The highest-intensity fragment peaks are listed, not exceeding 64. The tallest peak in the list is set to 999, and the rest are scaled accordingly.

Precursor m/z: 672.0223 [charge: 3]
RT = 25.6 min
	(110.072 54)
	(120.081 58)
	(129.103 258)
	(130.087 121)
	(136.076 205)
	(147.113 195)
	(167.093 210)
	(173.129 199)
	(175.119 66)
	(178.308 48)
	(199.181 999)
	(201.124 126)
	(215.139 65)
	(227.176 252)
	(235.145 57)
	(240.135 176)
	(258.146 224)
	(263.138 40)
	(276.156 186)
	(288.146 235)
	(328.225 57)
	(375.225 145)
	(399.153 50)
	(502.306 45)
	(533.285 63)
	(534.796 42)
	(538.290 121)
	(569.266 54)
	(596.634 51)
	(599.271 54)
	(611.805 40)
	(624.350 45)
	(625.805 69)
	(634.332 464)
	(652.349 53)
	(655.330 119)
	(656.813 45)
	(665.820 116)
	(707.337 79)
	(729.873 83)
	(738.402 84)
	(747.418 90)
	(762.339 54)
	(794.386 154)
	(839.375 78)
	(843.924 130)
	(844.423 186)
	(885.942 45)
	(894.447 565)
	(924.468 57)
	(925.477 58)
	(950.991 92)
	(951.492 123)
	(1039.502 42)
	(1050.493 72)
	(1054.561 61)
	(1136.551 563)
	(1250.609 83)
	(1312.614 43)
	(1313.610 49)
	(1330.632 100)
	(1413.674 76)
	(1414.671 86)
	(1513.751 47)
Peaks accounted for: 147.113 (y1 +K) | 276.156 (y2 +E) | 375.225 (y3 +V) | 538.290 (y4 +Y) | 738.402 (y6 +SL) | 924.468 (y8 +AD) | 1039.502 (y9 +D) | 1136.551 (y10 +P) | 1330.632 (y11 +H[Carbamidomethyl]) | 665.820 (y11^2+) | 729.873 (y12^2+ +K) | 794.386 (y13^2+ +E) | 843.924 (y14^2+ +V) | 894.447 (y15^2+ +T) | 596.634 (y15^3+) | 950.991 (y16^2+ +I) | 634.332 (y16^3+) | 227.176 (b2 +II) | 328.225 (b3 +T) | 129.103 (y1-18) | 130.087 (y1-17) | 258.146 (y2-18) | 1312.614 (y11-18) | 1313.610 (y11-17) | 656.813 (y11-18^2+) | 885.942 (y15-17^2+) | 925.477 (b16-18^2+) | 199.181 (a2) | 173.129 (int TV-28) | 201.124 (int TV) | 215.139 (int IT) | 235.145 (int YV-28) | 263.138 (int YV) | 399.153 (int PDAD) | 599.271 (int PDADSL) | 110.072 (imm H) | 136.076 (imm Y) | 844.423 (y14^2+ 13C) | 951.492 (y16^2+ 13C)
Call: IITVEKH[Carbamidomethyl]PDADSLYVEK
Confidence: good
Alternative assignments: none close
Modifications: carbamidomethylation on H7
Chemical formula: C90H144N22O30
Theoretical neutral mass: 2013.0419 Da
Error: +1.6 ppm
Intensity explained: 76%
Source protein: Tyrosine--tRNA ligase, cytoplasmic (YARS1, P54577)
Species: Homo sapiens
Measured neutral mass: 2013.045 Da

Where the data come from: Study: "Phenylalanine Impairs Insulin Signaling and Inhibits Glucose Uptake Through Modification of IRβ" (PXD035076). The sample was taken from Homo sapiens. The sample: strain: HepG2; material: cells; genotype: ectopic expression of FLAG-tagged insulin receptor; extract: anti-FLAG immunoprecipitation of insulin receptor, on-bead trypsin digest. Digestion enzyme: trypsin. Note that the data were acquired on Orbitrap Fusion Lumos with HCD fragmentation.